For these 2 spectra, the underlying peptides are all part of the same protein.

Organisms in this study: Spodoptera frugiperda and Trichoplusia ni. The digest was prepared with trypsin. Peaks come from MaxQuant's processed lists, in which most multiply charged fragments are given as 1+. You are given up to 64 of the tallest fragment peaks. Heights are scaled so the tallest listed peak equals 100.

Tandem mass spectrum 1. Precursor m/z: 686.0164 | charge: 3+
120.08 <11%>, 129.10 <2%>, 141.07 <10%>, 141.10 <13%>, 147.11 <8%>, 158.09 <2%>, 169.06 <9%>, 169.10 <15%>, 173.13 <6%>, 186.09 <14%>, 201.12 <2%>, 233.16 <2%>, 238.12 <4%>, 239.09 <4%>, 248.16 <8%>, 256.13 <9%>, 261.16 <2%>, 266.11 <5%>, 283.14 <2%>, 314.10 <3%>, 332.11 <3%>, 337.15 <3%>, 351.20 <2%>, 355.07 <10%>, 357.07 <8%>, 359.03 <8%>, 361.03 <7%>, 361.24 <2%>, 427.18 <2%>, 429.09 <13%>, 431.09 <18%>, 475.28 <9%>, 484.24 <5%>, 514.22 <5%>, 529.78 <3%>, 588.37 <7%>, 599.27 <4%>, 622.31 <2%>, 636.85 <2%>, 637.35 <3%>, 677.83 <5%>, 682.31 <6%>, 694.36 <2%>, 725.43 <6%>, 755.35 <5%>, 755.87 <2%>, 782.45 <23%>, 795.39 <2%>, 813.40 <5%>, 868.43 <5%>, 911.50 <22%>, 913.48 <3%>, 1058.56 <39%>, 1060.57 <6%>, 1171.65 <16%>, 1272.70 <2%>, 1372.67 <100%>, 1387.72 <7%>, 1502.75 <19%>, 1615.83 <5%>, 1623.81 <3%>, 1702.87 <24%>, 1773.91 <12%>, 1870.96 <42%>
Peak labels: y17 (1870.96), y9 (1058.56), y15 (1702.87), y7 (782.45), y8 (911.50), y13 (1502.75), y10 (1171.65), int(PA) (169.10), b2 (186.09), int(PA-CO) (141.10), y16 (1773.91), imm(F) (120.08), int(PAS) (256.13), y4 (475.28), b2-NH3 (169.06), y2 (248.16), y1 (147.11), y5 (588.37), y12 (1387.72), int(SL-CO) (173.13), y6 (725.43), int(PASLD) (484.24), b3-NH3 (266.11), y14 (1615.83), int(PAS-H2O) (238.12), int(PASLDD) (599.27), int(DDT) (332.11), y9^2+ (529.78), b4-NH3 (337.15), int(DDT-H2O) (314.10), a2 (158.09), b3 (283.14), y12^2+ (694.36), y11 (1272.70), y3 (361.24), y11^2+ (636.85), int(LF-CO) (233.16), int(LF) (261.16), int(SL) (201.12), y1-H2O (129.10)
Suggested sequence: ANPASLDDTLFEGHLNLTK [0.99]

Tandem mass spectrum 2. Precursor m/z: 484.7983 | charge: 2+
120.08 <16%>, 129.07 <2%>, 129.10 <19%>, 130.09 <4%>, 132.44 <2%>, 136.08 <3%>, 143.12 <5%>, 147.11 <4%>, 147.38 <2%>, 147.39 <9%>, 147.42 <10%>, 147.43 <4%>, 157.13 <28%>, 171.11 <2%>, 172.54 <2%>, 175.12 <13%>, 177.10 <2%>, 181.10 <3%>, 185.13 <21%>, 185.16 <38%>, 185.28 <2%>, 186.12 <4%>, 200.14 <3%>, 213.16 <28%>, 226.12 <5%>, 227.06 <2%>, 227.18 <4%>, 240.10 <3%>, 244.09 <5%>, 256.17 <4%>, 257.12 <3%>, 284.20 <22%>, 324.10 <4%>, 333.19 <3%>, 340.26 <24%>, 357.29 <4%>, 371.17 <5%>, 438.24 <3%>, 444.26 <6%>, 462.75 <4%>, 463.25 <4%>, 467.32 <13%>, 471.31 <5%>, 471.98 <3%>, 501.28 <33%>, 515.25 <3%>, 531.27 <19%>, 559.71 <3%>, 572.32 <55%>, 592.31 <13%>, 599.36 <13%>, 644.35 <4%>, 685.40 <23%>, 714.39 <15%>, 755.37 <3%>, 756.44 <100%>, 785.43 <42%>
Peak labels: y8 (756.44), y6 (572.32), a2 (185.16), y5 (501.28), b2 (213.16), int(AL-CO) (157.13), y7 (685.40), b3 (284.20), int(AL) (185.13), y1 (175.12), y4 (444.26), int(AGP) (226.12), int(VA-CO) (143.12), int(ALA) (256.17), int(VA) (171.11), int(AG) (129.07)
Suggested sequence: LVALAGPTAR [0.99]

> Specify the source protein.
ubiquitinyl hydrolase 1 (LOC113492721, A0A7E5VD15, Trichoplusia ni).